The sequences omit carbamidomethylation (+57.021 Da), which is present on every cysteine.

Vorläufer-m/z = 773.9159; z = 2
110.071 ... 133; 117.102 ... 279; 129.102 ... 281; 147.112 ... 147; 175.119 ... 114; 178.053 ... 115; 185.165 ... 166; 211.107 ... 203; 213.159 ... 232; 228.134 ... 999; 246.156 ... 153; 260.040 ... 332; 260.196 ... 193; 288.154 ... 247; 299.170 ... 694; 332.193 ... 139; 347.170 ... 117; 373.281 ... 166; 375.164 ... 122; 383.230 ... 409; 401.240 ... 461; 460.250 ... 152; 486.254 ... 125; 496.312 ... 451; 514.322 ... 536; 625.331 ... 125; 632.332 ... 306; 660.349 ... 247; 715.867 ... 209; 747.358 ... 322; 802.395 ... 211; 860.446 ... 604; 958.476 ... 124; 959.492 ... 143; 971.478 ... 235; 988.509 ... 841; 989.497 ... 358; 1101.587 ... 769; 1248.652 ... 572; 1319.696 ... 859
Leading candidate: VQAFLQLDEEKAR (confidence 0.99)
Modifications: none
Elemental formula: C68H111N19O22
Calculated mass: 1545.8151 Da
Matched intensity: 56%
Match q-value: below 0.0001
Residues whose order the peaks leave open: V1-Q2, E9-K11
Fragment assignments: 175.119 [y1], 246.156 [y2], 632.332 [y5], 747.358 [y6], 860.446 [y7], 988.509 [y8], 1101.587 [y9], 1248.652 [y10], 1319.696 [y11], 660.349 [y11^2], 228.134 [b2], 299.170 [b3], 971.478 [y8-17], 715.867 [y12-17^2], 211.107 [b2-17], 347.170 [internal-QAF]

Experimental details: The origin of the sample is Bacillus atrophaeus ATCC 9372. Experimental condition: strain: ATCC 9372; material: spores; extract: SDS-PAGE single band, trypsin digest. Digestion protease: trypsin. The mass spectrometer was Q Exactive HF.